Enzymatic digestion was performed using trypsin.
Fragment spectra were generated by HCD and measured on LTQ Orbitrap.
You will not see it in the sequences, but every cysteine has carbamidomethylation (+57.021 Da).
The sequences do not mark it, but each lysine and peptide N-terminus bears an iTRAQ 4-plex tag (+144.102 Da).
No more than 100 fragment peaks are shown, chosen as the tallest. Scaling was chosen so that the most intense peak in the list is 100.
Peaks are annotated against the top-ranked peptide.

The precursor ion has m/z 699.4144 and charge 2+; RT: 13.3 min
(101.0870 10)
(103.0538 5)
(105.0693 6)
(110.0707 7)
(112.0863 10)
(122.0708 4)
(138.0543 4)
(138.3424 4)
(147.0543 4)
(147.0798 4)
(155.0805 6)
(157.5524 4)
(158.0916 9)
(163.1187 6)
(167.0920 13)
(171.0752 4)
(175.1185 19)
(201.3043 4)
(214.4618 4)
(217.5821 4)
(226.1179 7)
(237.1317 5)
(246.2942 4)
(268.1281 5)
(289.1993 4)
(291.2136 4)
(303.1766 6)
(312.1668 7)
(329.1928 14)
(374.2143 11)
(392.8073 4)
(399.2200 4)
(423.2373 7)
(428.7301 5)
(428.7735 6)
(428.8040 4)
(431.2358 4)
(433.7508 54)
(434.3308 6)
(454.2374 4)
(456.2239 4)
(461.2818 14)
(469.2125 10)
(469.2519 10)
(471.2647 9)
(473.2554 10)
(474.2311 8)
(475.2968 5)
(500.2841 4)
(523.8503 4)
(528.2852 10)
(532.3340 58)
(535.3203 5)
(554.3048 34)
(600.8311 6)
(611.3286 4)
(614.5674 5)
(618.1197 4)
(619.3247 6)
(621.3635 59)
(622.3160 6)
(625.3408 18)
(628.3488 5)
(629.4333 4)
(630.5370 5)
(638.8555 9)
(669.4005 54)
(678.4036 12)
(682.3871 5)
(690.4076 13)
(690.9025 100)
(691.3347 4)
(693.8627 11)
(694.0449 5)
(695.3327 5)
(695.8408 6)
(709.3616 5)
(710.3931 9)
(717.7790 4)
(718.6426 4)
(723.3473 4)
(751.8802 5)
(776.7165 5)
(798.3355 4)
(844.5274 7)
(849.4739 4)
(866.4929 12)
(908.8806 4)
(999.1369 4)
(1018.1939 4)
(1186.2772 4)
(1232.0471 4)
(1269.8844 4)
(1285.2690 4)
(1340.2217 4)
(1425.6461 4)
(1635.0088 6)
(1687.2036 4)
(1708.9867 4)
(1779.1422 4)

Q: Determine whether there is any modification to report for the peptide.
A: None.

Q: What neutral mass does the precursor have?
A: 1396.814 Da, the result of (m/z minus 1.00728) times 2.

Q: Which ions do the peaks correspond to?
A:
112.0863	immonium R-NH3
158.0916	y_1-NH3
175.1185	y_1
312.1668	y_3-NH3
329.1928	y_3
433.7508	y_8^2
532.3340	b_2
535.3203	b_7^2
554.3048	y_5
690.4076	parent-H2O^2
690.9025	parent-NH3^2
844.5274	b_5
849.4739	y_8-NH3
866.4929	y_8

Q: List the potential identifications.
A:
1) KDVGRPQPGR	95%

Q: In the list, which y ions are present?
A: y1, y3, y5 and y8.

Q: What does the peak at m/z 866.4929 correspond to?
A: The peak at m/z 866.4929 comes from y_8, that is, the last 8 residues (VGRPQPGR), charge 1+.

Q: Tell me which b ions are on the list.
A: b2, b5 and b7.